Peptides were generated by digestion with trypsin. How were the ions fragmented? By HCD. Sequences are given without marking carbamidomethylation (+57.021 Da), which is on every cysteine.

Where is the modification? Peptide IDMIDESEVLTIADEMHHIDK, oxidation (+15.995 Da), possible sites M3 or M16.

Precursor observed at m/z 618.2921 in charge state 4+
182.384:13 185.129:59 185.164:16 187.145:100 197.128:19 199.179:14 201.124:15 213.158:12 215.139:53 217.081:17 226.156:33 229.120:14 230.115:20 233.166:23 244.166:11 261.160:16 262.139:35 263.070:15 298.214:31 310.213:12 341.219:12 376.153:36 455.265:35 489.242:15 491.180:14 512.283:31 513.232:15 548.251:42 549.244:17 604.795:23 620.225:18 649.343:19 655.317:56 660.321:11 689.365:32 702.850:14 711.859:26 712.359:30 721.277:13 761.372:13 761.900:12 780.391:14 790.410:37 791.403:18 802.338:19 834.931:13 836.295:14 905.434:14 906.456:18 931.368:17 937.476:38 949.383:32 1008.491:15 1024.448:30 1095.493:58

The evidence from y9^2+ at 548.251, y11^2+ at 655.317 and y9 at 1095.493 fits M3 and not M16. Site assignment: M3 (IDM[+15.9949]IDESEVLTIADEMHHIDK).

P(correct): 99%
Marked peaks:
262.139,y2
512.283,y4
649.343,y5
780.391,y6
1024.448,y8
1095.493,y9
548.251,y9^2+
604.795,y10^2+
655.317,y11^2+
711.859,y12^2+
229.120,b2
376.153,b3
489.242,b4
949.383,b8
702.850,y12-H2O^2+
802.338,b7-H2O
931.368,b8-H2O
201.124,a2
491.180,int DM[+15.9949]ID
712.359,y12^2+ M+1